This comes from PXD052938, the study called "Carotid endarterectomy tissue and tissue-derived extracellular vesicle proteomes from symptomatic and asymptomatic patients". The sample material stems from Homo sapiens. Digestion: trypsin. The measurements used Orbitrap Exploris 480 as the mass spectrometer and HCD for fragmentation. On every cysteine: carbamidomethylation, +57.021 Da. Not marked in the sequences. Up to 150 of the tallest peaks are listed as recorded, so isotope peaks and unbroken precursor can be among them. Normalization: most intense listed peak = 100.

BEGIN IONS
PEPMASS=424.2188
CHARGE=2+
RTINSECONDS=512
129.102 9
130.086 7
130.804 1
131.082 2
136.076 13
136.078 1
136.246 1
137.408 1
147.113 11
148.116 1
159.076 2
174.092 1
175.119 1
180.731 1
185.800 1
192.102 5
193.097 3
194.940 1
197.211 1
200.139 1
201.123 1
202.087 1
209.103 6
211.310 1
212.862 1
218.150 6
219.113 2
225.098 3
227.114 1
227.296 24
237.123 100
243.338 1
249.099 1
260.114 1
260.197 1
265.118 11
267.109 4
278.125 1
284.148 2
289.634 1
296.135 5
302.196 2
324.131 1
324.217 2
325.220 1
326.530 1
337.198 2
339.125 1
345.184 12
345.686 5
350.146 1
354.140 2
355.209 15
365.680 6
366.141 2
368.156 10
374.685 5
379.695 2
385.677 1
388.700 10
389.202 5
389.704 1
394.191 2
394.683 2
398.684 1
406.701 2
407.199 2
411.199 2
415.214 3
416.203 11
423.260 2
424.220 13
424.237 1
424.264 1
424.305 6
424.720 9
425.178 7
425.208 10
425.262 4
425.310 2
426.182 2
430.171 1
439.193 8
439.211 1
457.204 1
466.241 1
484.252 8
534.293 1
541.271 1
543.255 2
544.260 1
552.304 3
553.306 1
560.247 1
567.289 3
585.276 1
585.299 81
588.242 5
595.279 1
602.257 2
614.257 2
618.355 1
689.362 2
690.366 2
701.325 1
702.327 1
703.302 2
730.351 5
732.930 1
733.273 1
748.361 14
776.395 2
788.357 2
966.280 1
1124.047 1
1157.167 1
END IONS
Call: ASHEYLK
Match probability: 95%
Precursor mass error: -0.6 ppm
Intensity explained: 22%
Bonds covered: 5 of 6
Neutral mass: 846.423 Da
Specificity: one end was not made by the enzyme
Residues whose order the peaks leave open: E4-Y5
Peak annotations:
y1-H2O+: 129.10
y1-NH3+: 130.09
a2+: 131.08
immonium Y: 136.08
y1+: 147.11
y1+ M+1: 148.12
b2+: 159.08
y2+: 260.20
b3-H2O+: 278.13
b3+: 296.14
y5++: 345.18
y5++ M+1: 345.69
y6-H2O++: 379.70
y6++: 388.70
y6++ M+1: 389.20
y6++ M+2: 389.70
parent-H2O++: 415.21
parent++: 424.22
y4-H2O+: 534.29
y4+: 552.30
y4+ M+1: 553.31
a5+: 560.25
b5+: 588.24
y5+: 689.36
y5+ M+1: 690.37
b6+: 701.33
b6+ M+1: 702.33
y6+: 776.40